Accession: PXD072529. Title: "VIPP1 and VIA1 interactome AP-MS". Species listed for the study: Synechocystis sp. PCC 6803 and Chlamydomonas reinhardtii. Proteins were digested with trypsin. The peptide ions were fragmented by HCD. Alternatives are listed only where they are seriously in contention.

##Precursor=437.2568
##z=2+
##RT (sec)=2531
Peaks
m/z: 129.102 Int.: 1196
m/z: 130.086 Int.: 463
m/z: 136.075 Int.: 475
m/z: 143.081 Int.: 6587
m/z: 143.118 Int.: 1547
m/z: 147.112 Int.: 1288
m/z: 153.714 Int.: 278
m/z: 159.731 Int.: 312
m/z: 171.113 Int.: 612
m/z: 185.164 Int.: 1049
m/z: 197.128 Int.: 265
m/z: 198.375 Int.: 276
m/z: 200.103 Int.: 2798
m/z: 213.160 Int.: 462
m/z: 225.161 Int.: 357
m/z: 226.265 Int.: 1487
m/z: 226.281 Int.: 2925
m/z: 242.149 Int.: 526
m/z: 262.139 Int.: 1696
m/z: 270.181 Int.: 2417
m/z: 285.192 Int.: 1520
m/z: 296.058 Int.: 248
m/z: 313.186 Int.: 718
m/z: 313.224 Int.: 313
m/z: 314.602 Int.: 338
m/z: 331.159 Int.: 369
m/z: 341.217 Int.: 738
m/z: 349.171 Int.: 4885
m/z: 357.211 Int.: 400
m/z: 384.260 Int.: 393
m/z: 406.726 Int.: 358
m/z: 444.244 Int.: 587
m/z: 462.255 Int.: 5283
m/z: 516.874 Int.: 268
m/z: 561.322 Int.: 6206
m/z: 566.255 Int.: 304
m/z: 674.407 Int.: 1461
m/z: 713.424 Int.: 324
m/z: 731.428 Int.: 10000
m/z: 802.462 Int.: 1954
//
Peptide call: AAGLVLSDK (firm, 99%)
Modifications: none
Elemental formula: C38H68N10O13
Calculated monoisotopic mass: 872.4967 Da
Precursor error: +2.6 ppm
Share of listed intensity explained: 86%
Bonds covered: 8 of 8
Organism: Chlamydomonas reinhardtii
Residues whose order the peaks leave open: none
Marked peaks:
147.11	y1 +K
262.14	y2 +D
349.17	y3 +S
462.26	y4 +L
561.32	y5 +V
674.41	y6 +L
731.43	y7 +G
802.46	y8 +A
143.08	b2 +AA
200.10	b3 +G
313.19	b4 +L
129.10	y1-H2O
130.09	y1-NH3
331.16	y3-H2O
444.24	y4-H2O
713.42	y7-H2O
357.21	y7-H2O++
285.19	a4
143.12	internal GL-CO
171.11	internal GL
185.16	internal LV-CO
213.16	internal LV
242.15	internal AGL
270.18	internal GLV
341.22	internal AGLV